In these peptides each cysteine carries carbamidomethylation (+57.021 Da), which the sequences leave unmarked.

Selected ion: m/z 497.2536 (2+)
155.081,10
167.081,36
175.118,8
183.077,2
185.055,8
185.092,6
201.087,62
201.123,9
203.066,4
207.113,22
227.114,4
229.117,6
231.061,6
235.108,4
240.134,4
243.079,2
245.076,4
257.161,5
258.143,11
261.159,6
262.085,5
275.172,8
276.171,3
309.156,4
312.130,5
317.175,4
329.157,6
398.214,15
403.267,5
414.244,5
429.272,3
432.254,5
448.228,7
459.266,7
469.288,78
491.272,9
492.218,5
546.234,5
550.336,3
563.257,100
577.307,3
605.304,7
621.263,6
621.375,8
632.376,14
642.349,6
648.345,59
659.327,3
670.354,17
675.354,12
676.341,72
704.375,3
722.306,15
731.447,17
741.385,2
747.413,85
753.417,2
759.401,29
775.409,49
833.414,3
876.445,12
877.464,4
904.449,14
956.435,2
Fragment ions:
y7 759.401
b2 235.108
b4 448.228
b5 563.257
b6 676.341
b7 775.409
b8 904.449
y2-H2O 201.087
y7-H2O 741.385
b5-NH3 546.234
a2 207.113
a6 648.345
a7 747.413
internal GRD 329.157
internal YGRD 492.218
Candidates, best first:
#1 AYGRDIVEA, 0.99
Modified residues: none
Molecular formula: C43H68N12O15
Mass error: -0.1 ppm
Matched intensity: 55%
Cleavages seen: 6 of 8
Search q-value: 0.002
Observed mass: 992.493 Da
Cleavage: one end was not made by the enzyme
Order not shown by the fragments: A1-Y2, G3-R4

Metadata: Recorded for this sample: organism: Carassius carassius. Enzyme used for proteolysis: trypsin. Measured on Q Exactive.